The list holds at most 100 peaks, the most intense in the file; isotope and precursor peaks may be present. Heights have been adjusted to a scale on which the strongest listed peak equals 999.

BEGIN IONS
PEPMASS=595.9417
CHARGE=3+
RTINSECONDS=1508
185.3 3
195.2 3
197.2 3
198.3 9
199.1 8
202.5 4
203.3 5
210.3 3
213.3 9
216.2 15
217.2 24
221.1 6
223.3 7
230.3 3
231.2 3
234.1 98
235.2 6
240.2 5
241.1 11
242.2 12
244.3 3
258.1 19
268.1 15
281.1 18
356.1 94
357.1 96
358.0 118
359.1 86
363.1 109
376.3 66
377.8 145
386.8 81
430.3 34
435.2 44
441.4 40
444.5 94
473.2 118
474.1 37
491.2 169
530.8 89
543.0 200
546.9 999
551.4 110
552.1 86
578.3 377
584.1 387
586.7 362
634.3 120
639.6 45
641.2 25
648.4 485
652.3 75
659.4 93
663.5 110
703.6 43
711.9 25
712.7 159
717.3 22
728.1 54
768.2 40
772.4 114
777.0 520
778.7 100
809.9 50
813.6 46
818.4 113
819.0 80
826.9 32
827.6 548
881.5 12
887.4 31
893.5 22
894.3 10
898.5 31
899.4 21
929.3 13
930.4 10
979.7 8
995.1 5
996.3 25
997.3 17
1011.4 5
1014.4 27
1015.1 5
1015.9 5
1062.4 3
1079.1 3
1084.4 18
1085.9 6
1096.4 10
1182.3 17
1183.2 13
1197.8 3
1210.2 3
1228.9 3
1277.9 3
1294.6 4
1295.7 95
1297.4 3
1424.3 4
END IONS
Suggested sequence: (+229.16)-EAQTLDS(+79.97)QIQETN
Estimated confidence: almost certain, 99%
Calculated mass: 1784.8032 Da; Mass error: +0.0 ppm; Backbone bonds with an ion: 8 of 12; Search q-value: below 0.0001; Protein: Isoform 5 of Microtubule-associated protein 4 (MAP4, P27816-5); Residues: 797-809; Organism: Homo sapiens; Precursor neutral mass: 1784.803 Da; Order not fixed by the main ion series: E1-A2, Q3-T4, S7-I9
Fragment matches: 827.6 b12²⁺ | 777.0 b11²⁺ | 648.4 b9²⁺ | 543.0 b8-H3PO4²⁺ | 491.2 y4 | 712.7 b10²⁺ | 473.2 y4-H2O | 772.4 b5 | 818.4 b12-H2O²⁺ | 663.5 b10-H3PO4²⁺ | 363.1 y3 | 778.7 b12-H3PO4²⁺ | 234.1 y2 | 1295.7 b9 | 444.5 b6²⁺ | 659.4 b4 | 386.8 b5²⁺ | 728.1 b11-H3PO4²⁺ | 435.2 b6-H2O²⁺ | 430.3 b2 | 887.4 b6 | 1014.4 y8 | 996.3 y8-H2O | 997.3 y8-H2O 13C

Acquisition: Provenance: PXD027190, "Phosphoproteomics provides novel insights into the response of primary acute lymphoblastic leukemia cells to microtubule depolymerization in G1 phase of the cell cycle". Sample source (organism): Homo sapiens. RIPA lysis, FASP trypsin/LysC digestion, TMT10-plex labelling, TiO2 and Fe-NTA phosphopeptide enrichment, basic pH RP fractionation into 18 super-fractions, nanoLC C18, Orbitrap Fusion Lumos SPS-MS3. Sample details: strain: ALL-5 primary acute lymphoblastic leukemia cells; material: cells (G1 phase, elutriated); health: acute lymphoblastic leukemia; medium: Iscove's Modified Dulbecco's Medium with supplements; extract: phosphopeptide enriched (TiO2 and Fe-NTA). The proteins were cleaved with trypsin. Instrument used: Orbitrap Fusion Lumos. Low-resolution MS/MS; allow 0.5 m/z on fragment masses.